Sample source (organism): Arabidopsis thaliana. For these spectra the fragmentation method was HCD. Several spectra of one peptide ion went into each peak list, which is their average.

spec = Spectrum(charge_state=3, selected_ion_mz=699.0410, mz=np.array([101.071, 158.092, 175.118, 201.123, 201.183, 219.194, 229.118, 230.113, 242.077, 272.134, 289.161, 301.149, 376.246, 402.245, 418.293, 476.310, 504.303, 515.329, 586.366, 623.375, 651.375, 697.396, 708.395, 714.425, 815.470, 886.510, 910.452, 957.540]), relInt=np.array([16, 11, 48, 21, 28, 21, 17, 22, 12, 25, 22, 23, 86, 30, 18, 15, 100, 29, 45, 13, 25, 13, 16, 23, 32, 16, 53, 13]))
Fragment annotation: 101.071 = immonium Q, 158.092 = y1-NH3, 175.118 = y1, 201.123 = internal-DL-CO, 229.118 = internal-DL, 230.113 = internal-TQ, 272.134 = y2-NH3, 289.161 = y2, 301.149 = internal-ATQ, 376.246 = b1, 402.245 = y3, 476.310 = a2, 504.303 = b2, 515.329 = y4, 586.366 = y5, 623.375 = a3, 651.375 = b3, 697.396 = y6-NH3, 708.395 = b4, 714.425 = y6, 815.470 = y7, 886.510 = y8, 910.452 = b6, 957.540 = y9
Top hit: [+304.2054]-AQFGSDLDAATQALLNR
Est. probability: 99%
Molecular formula: C83[13C]7H147N26[15N]O30; Theoretical neutral mass: 2094.1012 Da; Share of listed intensity explained: 90%; Bonds covered: 14 of 16; From protein: ATP synthase subunit alpha, mitochondrial (ATPA, P92549); Protein positions: 407-423; Protein's organism: Arabidopsis thaliana; Residues the ladder does not order: S5-D6, L7-D8